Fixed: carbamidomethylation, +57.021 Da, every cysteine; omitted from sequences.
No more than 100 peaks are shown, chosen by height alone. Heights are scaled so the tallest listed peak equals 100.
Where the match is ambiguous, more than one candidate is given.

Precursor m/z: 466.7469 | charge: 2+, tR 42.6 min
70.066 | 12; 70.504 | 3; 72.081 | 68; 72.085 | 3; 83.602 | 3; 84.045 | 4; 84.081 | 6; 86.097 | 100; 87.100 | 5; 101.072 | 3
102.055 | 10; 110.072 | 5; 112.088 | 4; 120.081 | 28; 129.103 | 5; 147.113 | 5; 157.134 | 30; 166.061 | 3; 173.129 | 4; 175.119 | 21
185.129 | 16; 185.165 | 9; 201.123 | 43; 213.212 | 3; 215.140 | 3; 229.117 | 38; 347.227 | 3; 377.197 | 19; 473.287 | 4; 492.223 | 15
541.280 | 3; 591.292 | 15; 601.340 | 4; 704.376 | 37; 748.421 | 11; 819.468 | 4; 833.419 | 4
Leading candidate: VELVDAMR [moderate]; else VEIVDAMR [very weak]
The sequence fits with Ile and with Leu.
Neutral mass: 931.479 Da
Labelled peaks, taking the likeliest candidate: {"72.081": "immonium V", "84.045": "immonium E-H2O", "86.097": "immonium L/I", "87.100": "immonium L/I M+1", "102.055": "immonium E", "112.088": "immonium R-NH3", "175.119": "y1+", "201.123": "a2+", "229.117": "b2+", "377.197": "y3+", "492.223": "y4+", "591.292": "y5+", "704.376": "y6+", "833.419": "y7+"}

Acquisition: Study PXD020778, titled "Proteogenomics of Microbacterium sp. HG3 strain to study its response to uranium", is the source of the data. Source organism: Microbacterium sp. The sample was digested using trypsin. The instrument in this experiment was Q Exactive HF.